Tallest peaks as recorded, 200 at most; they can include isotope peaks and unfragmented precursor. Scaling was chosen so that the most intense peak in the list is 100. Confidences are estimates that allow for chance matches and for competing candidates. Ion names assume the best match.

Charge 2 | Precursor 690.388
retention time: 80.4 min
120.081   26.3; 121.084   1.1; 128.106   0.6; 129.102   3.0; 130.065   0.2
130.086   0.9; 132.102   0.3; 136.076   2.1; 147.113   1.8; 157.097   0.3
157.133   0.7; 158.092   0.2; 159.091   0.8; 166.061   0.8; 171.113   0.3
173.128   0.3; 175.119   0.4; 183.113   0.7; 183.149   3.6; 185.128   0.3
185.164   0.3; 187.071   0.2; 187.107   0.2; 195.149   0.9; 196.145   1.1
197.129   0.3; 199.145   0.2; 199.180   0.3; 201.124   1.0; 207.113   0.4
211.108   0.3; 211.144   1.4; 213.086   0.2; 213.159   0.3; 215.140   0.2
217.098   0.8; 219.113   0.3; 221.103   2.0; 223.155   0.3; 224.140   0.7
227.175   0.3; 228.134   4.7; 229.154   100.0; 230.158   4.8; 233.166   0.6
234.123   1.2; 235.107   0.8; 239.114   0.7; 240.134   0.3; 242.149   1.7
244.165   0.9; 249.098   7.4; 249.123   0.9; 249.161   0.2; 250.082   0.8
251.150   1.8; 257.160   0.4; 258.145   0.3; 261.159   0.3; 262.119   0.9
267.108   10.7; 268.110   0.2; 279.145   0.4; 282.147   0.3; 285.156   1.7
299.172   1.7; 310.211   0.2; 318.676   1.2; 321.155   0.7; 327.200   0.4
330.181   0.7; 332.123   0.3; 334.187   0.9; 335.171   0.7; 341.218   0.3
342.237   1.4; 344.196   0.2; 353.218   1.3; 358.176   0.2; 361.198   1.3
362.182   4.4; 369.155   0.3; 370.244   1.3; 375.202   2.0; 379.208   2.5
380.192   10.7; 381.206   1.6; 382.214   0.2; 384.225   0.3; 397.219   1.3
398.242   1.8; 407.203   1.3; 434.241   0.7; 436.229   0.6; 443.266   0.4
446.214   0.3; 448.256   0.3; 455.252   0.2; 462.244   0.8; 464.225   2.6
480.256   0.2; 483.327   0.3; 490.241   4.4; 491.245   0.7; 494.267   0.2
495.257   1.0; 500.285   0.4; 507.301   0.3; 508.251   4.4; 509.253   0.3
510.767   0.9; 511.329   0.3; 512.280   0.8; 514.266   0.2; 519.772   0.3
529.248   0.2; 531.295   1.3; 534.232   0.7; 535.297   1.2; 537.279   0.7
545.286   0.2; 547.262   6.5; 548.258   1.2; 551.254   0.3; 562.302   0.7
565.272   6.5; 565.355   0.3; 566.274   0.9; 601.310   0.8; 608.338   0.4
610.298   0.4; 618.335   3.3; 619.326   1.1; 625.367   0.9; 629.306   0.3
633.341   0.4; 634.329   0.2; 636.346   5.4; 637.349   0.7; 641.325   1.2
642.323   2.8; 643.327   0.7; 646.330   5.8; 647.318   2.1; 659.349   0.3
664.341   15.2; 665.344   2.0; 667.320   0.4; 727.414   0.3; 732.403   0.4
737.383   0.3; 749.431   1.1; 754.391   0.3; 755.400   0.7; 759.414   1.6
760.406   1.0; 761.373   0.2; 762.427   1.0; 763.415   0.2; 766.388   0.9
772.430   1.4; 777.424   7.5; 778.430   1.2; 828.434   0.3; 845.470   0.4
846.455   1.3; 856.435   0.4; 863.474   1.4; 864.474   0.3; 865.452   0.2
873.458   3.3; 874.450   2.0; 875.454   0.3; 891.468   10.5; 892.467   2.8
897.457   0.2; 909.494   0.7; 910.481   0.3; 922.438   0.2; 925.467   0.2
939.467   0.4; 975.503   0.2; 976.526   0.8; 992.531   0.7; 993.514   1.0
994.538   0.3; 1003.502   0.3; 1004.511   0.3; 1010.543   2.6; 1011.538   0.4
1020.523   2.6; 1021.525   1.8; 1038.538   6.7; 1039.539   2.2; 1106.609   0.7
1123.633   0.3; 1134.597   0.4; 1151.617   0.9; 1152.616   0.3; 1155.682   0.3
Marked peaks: 132.102 y1, 229.154 y2, 342.237 y3, 267.108 b2, 380.192 b3, 508.251 b4, 565.272 b5, 664.341 b6, 777.424 b7, 891.468 b8, 1038.538 b9, 519.772 b9++, 1151.617 b10, 211.144 y2-H2O, 249.098 b2-H2O, 362.182 b3-H2O, 490.241 b4-H2O, 547.262 b5-H2O, 646.330 b6-H2O, 647.318 b6-NH3, 759.414 b7-H2O, 873.458 b8-H2O, 1020.523 b9-H2O, 510.767 b9-H2O++, 1134.597 b10-NH3, 239.114 a2, 480.256 a4, 537.279 a5, 636.346 a6, 749.431 a7, 863.474 a8, 1010.543 a9, 129.102 internal GV-CO, 157.097 internal GV, 185.164 internal VL-CO, 213.159 internal VL, 223.155 internal HL-CO, 228.134 internal LN, 233.166 internal FL-CO, 234.123 internal NF-CO, 242.149 internal LQ, 251.150 internal HL, 261.159 internal FL, 262.119 internal NF, 285.156 internal QGV, 299.172 internal LQG, 327.200 internal VLN, 375.202 internal LNF, 379.208 internal HLQ, 384.225 internal GVLN, 398.242 internal LQGV, 436.229 internal HLQG, 120.081 immonium F, 121.084 immonium F isotope, 230.158 y2 isotope, 268.110 b2 isotope, 491.245 b4-H2O isotope, 509.253 b4 isotope, 566.274 b5 isotope, 637.349 a6 isotope, 665.344 b6 isotope, 778.430 b7 isotope, 864.474 a8 isotope, 892.467 b8 isotope, 1011.538 a9 isotope, 1021.525 b9-H2O isotope, 1039.539 b9 isotope, 1152.616 b10 isotope
Suggested sequence: EHLQGVLNFLPL (almost certain, 99%)
PTMs: none | Cleavages seen: 10 of 11 | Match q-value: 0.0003 | Precursor neutral mass: 1378.761 Da | Order not shown by the fragments: E1-H2

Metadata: Protease used: trypsin. The instrument used was Q Exactive.